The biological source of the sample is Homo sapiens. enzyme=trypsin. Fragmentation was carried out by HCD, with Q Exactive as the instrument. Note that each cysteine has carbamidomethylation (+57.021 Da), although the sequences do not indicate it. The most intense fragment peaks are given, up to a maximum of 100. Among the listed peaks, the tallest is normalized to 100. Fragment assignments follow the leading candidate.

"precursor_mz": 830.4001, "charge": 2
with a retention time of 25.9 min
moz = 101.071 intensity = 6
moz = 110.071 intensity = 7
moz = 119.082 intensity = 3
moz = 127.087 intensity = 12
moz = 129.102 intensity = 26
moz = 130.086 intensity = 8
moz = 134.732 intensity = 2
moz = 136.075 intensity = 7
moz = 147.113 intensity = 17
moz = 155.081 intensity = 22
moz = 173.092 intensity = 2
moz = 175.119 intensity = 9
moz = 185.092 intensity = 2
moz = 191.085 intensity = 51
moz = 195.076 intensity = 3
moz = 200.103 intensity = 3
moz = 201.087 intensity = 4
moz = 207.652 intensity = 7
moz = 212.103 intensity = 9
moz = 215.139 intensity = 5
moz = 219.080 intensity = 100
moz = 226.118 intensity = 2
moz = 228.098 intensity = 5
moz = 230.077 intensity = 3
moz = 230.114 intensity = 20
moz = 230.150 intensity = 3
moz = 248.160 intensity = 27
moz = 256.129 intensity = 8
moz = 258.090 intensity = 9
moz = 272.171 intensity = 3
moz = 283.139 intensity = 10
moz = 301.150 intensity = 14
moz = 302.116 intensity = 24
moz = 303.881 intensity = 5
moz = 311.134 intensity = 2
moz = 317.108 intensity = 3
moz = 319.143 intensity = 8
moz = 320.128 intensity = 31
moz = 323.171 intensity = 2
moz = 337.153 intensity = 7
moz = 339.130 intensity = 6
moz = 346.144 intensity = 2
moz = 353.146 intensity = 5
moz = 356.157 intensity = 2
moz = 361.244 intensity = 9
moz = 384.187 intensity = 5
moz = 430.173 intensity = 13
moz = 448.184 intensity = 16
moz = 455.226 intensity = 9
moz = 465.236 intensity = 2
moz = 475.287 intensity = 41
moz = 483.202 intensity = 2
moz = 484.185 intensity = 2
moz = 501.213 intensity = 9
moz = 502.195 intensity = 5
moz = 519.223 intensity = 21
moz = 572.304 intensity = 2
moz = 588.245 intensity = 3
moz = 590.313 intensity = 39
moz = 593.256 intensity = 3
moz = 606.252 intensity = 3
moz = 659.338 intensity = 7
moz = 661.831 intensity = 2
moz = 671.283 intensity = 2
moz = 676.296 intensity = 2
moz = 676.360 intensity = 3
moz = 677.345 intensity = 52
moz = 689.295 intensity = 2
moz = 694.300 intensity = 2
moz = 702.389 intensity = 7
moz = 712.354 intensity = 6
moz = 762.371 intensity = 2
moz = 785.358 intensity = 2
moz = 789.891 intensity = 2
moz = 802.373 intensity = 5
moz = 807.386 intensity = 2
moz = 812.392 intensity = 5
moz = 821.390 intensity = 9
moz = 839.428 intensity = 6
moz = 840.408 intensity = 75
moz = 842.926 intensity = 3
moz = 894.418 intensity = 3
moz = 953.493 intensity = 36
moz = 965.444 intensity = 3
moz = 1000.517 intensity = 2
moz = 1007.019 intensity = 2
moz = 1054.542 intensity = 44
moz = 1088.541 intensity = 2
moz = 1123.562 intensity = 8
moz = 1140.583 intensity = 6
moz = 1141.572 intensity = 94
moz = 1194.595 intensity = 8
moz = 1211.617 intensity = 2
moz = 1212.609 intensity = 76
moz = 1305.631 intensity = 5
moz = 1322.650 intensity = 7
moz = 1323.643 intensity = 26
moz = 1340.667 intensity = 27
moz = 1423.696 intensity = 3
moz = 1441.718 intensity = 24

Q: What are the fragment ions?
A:
* 147.113 = y1 +K
* 248.160 = y2 +T
* 361.244 = y3 +I
* 475.287 = y4 +N
* 590.313 = y5 +N(deam)
* 677.345 = y6 +S
* 840.408 = y7 +Y
* 953.493 = y8 +L
* 1054.542 = y9 +T
* 1141.572 = y10 +S
* 1212.609 = y11 +A
* 1340.667 = y12 +Q
* 1441.718 = y13 +T
* 219.080 = b2 +M(ox)A
* 320.128 = b3 +T
* 448.184 = b4 +Q
* 519.223 = b5 +A
* 606.252 = b6 +S
* 129.102 = y1-H2O
* 130.086 = y1-NH3
* 230.150 = y2-H2O
* 572.304 = y5-H2O
* 659.338 = y6-H2O
* 1123.562 = y10-H2O
* 1194.595 = y11-H2O
* 1322.650 = y12-H2O
* 1323.643 = y12-NH3
* 661.831 = y12-H2O^2+
* 1423.696 = y13-H2O
* 712.354 = y13-H2O^2+
* 155.081 = b2-CH4SO
* 256.129 = b3-CH4SO
* 302.116 = b3-H2O
* 384.187 = b4-CH4SO
* 430.173 = b4-H2O
* 455.226 = b5-CH4SO
* 501.213 = b5-H2O
* 502.195 = b5-NH3
* 588.245 = b6-H2O
* 689.295 = b7-H2O
* 802.373 = b8-H2O
* 965.444 = b9-H2O
* 191.085 = a2
* 821.390 = prec-H2O^2+
* 173.092 = AT internal
* 200.103 = QA internal
* 212.103 = TQ-H2O internal
* 215.139 = TL internal
* 230.077 = N(deam)N internal
* 230.114 = TQ internal
* 283.139 = ATQ-H2O internal
* 301.150 = ATQ internal
* 317.108 = SN(deam)N internal
* 465.236 = STLY internal
* 101.071 = immonium Q
* 136.075 = immonium Y

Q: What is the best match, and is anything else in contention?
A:
- M(ox)ATQASTLYSN(deam)NITK (0.98)

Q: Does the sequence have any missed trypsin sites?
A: There are none.